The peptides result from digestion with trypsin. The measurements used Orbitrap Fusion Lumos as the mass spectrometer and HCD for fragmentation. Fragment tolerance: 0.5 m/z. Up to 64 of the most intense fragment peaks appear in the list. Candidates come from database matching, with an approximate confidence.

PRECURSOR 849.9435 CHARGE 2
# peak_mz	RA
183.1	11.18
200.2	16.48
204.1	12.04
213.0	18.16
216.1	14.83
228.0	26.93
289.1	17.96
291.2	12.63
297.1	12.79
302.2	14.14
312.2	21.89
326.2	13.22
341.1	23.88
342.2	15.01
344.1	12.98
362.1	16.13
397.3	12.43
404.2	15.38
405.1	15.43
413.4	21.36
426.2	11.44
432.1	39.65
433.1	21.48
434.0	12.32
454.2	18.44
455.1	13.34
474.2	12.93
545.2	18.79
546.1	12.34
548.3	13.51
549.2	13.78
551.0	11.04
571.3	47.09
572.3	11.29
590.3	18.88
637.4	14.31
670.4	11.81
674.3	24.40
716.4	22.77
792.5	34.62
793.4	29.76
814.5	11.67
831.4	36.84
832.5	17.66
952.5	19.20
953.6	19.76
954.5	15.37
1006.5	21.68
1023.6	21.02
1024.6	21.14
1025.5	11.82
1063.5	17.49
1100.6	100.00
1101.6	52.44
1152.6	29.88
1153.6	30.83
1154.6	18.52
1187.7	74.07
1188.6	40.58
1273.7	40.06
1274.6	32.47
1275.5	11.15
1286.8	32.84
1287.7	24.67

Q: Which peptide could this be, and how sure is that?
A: NLGQVSPGDFIPVAER (99%)

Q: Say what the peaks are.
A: 200.2 = a2; 228.0 = b2; 413.4 = b4; 474.2 = y4; 551.0 = y10++; 571.3 = y5; 572.3 = y5 M+1; 814.5 = y7-NH3; 831.4 = y7; 832.5 = y7 M+1; 1100.6 = y10; 1101.6 = y10 M+1; 1187.7 = y11; 1188.6 = y11 M+1; 1286.8 = y12; 1287.7 = y12 M+1

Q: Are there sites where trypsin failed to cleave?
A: It has none.

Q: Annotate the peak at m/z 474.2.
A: Peak at m/z 474.2, assigned y4: the last 4 residues (VAER), charge 1+.

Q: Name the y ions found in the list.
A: y4, y5, y7, y10, y11 and y12.

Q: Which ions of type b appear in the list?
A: b2 and b4.